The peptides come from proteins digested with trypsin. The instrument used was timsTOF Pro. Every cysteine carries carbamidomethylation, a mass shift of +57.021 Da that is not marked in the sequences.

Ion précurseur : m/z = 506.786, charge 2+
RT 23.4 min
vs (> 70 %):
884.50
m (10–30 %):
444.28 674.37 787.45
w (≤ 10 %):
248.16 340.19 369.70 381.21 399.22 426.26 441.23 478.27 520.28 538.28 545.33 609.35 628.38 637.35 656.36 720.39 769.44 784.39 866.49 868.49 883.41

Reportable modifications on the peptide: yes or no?
Nope.

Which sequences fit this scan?
GAPLETPVTK [very high, 99%]

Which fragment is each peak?
248.16: y2
340.19: internal-PLE
399.22: internal-TPVT
441.23: internal-PLET
444.28: y4
478.27: y9++
538.28: internal-PLETP
545.33: y5
637.35: internal-PLETPV
656.36: y6-H2O
674.37: y6
769.44: y7-H2O
787.45: y7
866.49: y8-H2O
884.50: y8

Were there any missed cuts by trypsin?
The peptide contains none.

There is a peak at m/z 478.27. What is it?
m/z 478.27 is y9++: the last 9 residues (APLETPVTK), charge 2+.

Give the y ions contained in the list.
y2, y4, y5, y6, y7, y8 and y9.